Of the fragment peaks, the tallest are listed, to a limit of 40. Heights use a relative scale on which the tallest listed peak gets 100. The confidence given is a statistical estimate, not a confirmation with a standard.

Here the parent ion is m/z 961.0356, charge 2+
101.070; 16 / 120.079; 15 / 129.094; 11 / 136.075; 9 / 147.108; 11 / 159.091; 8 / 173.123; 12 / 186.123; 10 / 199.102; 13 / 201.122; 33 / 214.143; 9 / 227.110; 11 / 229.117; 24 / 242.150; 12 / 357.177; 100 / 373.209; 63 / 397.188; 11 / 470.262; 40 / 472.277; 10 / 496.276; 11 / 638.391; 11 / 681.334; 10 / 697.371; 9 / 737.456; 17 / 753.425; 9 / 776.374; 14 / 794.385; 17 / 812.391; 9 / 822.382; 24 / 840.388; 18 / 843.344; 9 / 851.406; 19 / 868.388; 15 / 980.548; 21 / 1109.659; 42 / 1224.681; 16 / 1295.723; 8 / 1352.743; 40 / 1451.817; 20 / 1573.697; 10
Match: DIQIVGADPVGSILAVPEK
Match confidence: 0.99
Theoretical neutral mass: 1920.0568 Da; Matched intensity: 57%; Bonds covered: 9 of 18; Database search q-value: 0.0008; Precursor neutral mass: 1920.057 Da
Peak identities: 101.070 = immonium Q; 201.122 = a2; 229.117 = b2; 242.150 = internal IQ; 357.177 = b3; 373.209 = y3; 470.262 = b4; 472.277 = y4; 638.391 = y6-18; 1109.659 = y11; 1224.681 = y12; 1295.723 = y13; 1352.743 = y14; 1451.817 = y15

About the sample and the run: Digestion protease: trypsin.